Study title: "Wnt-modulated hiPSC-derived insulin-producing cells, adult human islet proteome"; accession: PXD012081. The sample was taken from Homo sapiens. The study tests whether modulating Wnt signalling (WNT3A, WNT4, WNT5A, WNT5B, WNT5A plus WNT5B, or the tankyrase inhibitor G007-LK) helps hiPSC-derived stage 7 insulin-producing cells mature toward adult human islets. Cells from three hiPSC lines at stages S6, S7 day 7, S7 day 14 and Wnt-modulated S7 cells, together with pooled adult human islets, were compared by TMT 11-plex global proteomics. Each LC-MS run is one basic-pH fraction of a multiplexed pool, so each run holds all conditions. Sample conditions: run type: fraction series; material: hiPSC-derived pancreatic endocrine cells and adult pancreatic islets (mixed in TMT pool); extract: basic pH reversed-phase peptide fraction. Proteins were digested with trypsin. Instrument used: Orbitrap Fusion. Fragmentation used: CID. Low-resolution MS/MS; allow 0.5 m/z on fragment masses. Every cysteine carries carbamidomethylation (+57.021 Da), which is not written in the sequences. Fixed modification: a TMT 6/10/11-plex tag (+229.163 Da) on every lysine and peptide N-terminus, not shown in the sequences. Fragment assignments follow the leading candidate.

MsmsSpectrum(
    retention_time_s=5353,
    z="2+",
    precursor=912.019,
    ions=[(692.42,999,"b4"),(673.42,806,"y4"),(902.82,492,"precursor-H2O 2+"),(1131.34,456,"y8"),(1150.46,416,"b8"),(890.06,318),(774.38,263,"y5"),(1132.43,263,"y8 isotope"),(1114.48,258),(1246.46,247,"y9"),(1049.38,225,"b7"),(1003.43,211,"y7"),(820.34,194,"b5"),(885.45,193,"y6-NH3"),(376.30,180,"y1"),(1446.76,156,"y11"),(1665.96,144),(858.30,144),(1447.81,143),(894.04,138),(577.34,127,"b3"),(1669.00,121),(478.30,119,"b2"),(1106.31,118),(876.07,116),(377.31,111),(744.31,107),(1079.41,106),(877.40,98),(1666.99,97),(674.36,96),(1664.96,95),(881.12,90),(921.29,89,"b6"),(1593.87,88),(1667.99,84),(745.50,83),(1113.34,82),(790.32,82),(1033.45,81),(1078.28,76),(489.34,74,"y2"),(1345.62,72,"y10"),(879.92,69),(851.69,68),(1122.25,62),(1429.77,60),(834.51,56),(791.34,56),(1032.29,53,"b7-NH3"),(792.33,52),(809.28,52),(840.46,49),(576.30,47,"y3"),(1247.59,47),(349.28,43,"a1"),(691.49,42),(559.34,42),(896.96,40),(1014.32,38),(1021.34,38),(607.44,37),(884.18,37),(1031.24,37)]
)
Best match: FTVDQTQTPSLK (prob. 0.99)
Molecular formula: C76[13C]8H137N17[15N]2O25 | Intensity explained: 60% | Bonds covered: 11 of 11 | Protein match: CLIP-associating protein 2 (CLASP2, O75122) | Position in protein: 780-791